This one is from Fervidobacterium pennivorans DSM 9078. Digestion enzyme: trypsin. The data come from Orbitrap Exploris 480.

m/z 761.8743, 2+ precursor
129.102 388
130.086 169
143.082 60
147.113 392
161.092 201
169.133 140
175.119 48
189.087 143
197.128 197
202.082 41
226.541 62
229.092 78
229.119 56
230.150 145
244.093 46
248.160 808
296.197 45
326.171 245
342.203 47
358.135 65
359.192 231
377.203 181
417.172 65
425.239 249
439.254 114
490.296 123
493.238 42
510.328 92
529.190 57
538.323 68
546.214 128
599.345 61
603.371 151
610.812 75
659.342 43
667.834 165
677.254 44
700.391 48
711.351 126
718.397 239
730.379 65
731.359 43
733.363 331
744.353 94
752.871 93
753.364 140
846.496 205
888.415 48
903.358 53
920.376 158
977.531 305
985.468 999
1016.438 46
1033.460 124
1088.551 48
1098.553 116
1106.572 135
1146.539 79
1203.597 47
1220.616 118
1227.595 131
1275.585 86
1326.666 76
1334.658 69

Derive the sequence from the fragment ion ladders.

Precursor record: m/z 761.8743 | charge 2+ | neutral mass 1521.734 Da.

With water plus a proton (19.018) as the starting point, the y ladder from the C-terminus reads:
y1 147.113: +128.095 = K
y2 248.160: +101.047 = T
y3 377.203: +129.043 = E
y5 603.371: +226.168 = possibly L/I + L/I
y6 718.397: +115.026 = D
y7 846.496: +128.099 = K
y8 977.531: +131.035 = M
y9 1106.572: +129.041 = E
y10 1220.616: +114.044 = N
y11 1334.658: +114.042 = N
Delta mass, final y ion to intact peptide (MH+): 188.08 = a gap consistent with S + T

Beginning at a proton (1.007), read the b ions from the N-terminus:
b2 189.087: +188.080 = a gap consistent with G + M, or S + T
b4 417.172: +228.085 = a gap consistent with M + P, or N + N
b5 546.214: +129.042 = E
b6 677.254: +131.040 = M
b8 920.376: +243.122 = a gap consistent with D + K, or R + S
b9 1033.460: +113.084 = L/I
b10 1146.539: +113.079 = L/I
b11 1275.585: +129.046 = E
From the last b ion to the whole peptide (MH+, less water): 229.15 = a gap consistent with K + T

That gives [188.080]NNEMKDLLETK; these steps do not settle the rest. Mass does not tell L from I, so L stands for either.

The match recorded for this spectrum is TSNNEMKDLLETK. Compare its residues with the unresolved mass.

188.080: TS, 188.080 by calculation
Its calculated mass is 1521.734 Da, and the precursor gives 1521.734.

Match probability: 0.99
Peak identities: y1-H2O = 129.102 | y1-NH3 = 130.086 | y1 = 147.113 | a2 = 161.092 | b2 = 189.087 | internal-SN = 202.082 | internal-NN = 229.092 | internal-DL = 229.119 | y2-H2O = 230.150 | internal-NE = 244.093 | y2 = 248.160 | internal-DLL = 342.203 | internal-NNE = 358.135 | y3-H2O = 359.192 | y3 = 377.203 | b4 = 417.172 | b5-NH3 = 529.190 | b5 = 546.214 | y5 = 603.371 | y10(2+) = 610.812 | y11(2+) = 667.834 | b6 = 677.254 | y6-H2O = 700.391 | y12(2+) = 711.351 | y6 = 718.397 | p-H2O(2+) = 752.871 | p-NH3(2+) = 753.364 | y7 = 846.496 | b8-NH3 = 903.358 | b8 = 920.376 | y8 = 977.531 | b9-NH3 = 1016.438 | b9 = 1033.460 | y9 = 1106.572 | b10 = 1146.539 | y10-NH3 = 1203.597 | y10 = 1220.616 | b11 = 1275.585 | y11 = 1334.658